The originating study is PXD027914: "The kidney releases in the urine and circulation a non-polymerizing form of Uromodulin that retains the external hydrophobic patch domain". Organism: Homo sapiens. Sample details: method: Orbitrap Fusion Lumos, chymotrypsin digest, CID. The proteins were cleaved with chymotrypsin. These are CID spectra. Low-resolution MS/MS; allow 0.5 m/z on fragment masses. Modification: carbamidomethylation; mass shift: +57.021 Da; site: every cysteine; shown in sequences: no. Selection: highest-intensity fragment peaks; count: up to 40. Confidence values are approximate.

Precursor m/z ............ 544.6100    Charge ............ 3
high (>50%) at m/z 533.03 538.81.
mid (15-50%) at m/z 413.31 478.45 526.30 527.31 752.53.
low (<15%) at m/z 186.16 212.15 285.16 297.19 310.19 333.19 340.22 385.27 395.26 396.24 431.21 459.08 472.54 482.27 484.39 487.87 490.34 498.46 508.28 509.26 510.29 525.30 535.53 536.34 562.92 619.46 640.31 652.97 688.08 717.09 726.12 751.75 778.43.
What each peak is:
  310.19 y2 +KY
  525.30 y4 +TN
  640.31 y5 +D
  333.19 y8^3 +NNK
  562.92 y9^2 +K
  413.31 y10^3 +I
  688.08 y11^2 +H
  395.26 b3 +EQH
  508.28 b4 +I
  726.12 b12^2
  484.39 b12^3
  487.87 b8-H2O^2
  717.09 b12-H2O^2
  538.81 parent-H2O^3
Candidate: EQHIKNNKDTNKY
Est. probability: 99%
PTMs: none
Calculated monoisotopic mass: 1630.8063 Da
Precursor error: +1.1 ppm
Intensity explained: 40%
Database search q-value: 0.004
From protein: Protein FAM3C (FAM3C, Q92520)
Taxon: Homo sapiens
Observed mass: 1630.808 Da
Stretches of unproven order: E1-Q2, N6-K8, T10-N11